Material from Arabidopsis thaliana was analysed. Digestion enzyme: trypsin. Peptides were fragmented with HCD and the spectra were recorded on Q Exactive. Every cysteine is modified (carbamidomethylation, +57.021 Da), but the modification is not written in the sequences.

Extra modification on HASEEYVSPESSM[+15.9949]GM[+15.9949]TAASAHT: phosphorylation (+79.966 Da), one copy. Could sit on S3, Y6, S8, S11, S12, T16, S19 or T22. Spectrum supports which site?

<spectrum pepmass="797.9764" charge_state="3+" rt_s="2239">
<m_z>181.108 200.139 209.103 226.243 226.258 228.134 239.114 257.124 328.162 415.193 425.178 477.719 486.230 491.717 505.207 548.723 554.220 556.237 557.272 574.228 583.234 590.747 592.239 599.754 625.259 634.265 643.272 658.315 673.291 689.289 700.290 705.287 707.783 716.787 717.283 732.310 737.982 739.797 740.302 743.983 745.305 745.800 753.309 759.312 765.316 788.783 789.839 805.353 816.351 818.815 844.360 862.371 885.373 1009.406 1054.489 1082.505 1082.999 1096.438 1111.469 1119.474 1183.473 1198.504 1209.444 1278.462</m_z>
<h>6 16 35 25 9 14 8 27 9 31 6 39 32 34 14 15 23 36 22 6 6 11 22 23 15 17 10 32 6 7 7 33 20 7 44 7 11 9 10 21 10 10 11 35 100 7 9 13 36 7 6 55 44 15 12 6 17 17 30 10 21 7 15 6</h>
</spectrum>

Ion evidence (b6 at 717.283, y15(2+) at 788.783 and b7 at 816.351) fits S8, not Y6. Ion(s) y12(2+) at 592.239, y14(2+) at 705.287 and y12 at 1183.473: match for S8, no match for S11. Looking at y12(2+) at 592.239, y14(2+) at 705.287 and y12 at 1183.473, the match is with S8, not with S12. The modification lies on S8, hence HASEEYVS[+79.9663]PESSM[+15.9949]GM[+15.9949]TAASAHT.

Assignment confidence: confident, 99%
Fragment ions:
765.316	precursor-H3PO4(3+)
862.371	y9
885.373	b8-H3PO4
717.283	b6
816.351	b7
556.237	b10-H3PO4(2+)
209.103	b2
491.717	b9-H3PO4(2+)
705.287	y14(2+)
486.230	y5
658.315	y7
415.193	y4
1111.469	b10-H3PO4
257.124	y2
599.754	b11-H3PO4(2+)
554.220	b5
557.272	y6
592.239	y12(2+)
1183.473	y12
1096.438	y11
548.723	y11(2+)
1009.406	y10
1209.444	b10
505.207	y10(2+)
805.353	y8
745.800	b14-H3PO4(2+) 13C
740.302	y15-H3PO4(2+) 13C
1119.474	y12-CH4SO
745.305	b14-H3PO4(2+)
643.272	b12-H3PO4(2+)
328.162	y3
739.797	y15-H3PO4(2+)
239.114	y2-H2O
818.815	b15-H3PO4(2+)
788.783	y15(2+)
716.787	b13-H3PO4(2+)
1198.504	b11-H3PO4
689.289	a6
673.291	y14-CH4SO(2+)
181.108	a2
583.234	y12-H2O(2+)
844.360	y9-H2O
425.178	b4
1278.462	b11-H2O